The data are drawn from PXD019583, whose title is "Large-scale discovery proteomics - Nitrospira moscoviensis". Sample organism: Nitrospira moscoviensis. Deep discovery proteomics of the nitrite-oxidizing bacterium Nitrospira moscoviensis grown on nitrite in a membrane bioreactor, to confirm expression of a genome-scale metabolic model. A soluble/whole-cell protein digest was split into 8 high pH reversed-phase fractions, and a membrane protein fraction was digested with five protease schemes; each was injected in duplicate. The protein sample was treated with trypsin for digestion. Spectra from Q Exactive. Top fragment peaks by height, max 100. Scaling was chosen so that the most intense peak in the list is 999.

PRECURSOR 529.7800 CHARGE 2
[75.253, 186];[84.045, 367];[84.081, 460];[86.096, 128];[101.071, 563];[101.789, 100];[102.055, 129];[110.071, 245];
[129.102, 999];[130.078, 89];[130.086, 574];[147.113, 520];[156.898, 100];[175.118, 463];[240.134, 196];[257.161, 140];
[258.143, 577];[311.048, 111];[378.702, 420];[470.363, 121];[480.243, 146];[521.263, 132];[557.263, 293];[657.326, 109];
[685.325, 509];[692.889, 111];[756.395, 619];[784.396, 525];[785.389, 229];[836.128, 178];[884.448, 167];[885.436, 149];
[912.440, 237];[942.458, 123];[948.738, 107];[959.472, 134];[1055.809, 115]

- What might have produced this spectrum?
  {"VGERDQVQK": 0.99}

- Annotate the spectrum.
  84.045: imm E-18
84.081: imm K-17
101.071: imm Q
102.055: imm E
129.102: a2
130.086: y1-17
147.113: y1
257.161: y2-18
258.143: a3
378.702: y6-17^2
480.243: y8^2
521.263: p-17^2
557.263: b5
657.326: a6
685.325: b6
756.395: y6-17
784.396: b7
884.448: y7-18
885.436: y7-17
912.440: b8
942.458: y8-17
959.472: y8

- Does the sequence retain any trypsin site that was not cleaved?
  missed=1; after R4.

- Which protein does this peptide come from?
  GMP synthase [glutamine-hydrolyzing] (guaA, A0A0K2GB03), residues 261 to 269.

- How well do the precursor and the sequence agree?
  The calculated value is m/z 529.7831, and the resulting error is -5.8 ppm.

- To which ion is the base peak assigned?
  At m/z 129.102 the ion is a2, which denotes the first 2 residues (VG), charge 1+, minus CO.